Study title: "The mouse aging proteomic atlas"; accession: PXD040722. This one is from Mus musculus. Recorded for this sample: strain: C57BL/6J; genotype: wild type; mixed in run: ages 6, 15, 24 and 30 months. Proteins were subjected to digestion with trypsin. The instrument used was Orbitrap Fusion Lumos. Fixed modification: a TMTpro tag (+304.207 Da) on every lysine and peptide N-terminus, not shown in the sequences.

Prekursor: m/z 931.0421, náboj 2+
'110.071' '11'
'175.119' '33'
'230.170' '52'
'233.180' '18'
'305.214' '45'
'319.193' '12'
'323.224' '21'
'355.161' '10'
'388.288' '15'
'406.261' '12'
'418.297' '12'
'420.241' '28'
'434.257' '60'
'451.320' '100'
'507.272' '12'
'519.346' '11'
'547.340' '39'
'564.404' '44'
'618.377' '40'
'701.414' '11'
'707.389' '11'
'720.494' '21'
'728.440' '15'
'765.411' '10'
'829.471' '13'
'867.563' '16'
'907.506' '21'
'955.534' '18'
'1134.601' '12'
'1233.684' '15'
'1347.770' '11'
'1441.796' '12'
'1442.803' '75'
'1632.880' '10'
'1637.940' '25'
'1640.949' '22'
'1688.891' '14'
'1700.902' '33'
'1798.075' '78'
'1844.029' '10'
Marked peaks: 451.32 y1+ +K; 564.40 y2+ +L; 720.49 y4+ +GV; 867.56 y5+ +F; 434.26 b1+ +E; 547.34 b2+ +L; 618.38 b3+ +A; 765.41 b4+ +M[Oxidation]; 701.41 b4-CH4SO+; 829.47 b5-CH4SO+; 1233.68 b9-CH4SO+; 406.26 a1+; 519.35 a2+; 305.21 tag ion
Proposed peptide: ELAM[Oxidation]QTFGVLK [very strong]
Mods: oxidation on M4
Elemental formula: C72[13C]14H143N15[15N]4O23S
Theoretical neutral mass: 1860.0676 Da
Mass error: +1.1 ppm
Bonds covered: 8 of 10
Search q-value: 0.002
Measured neutral mass: 1860.070 Da
Stretches of unproven order: Q5-T6, G8-V9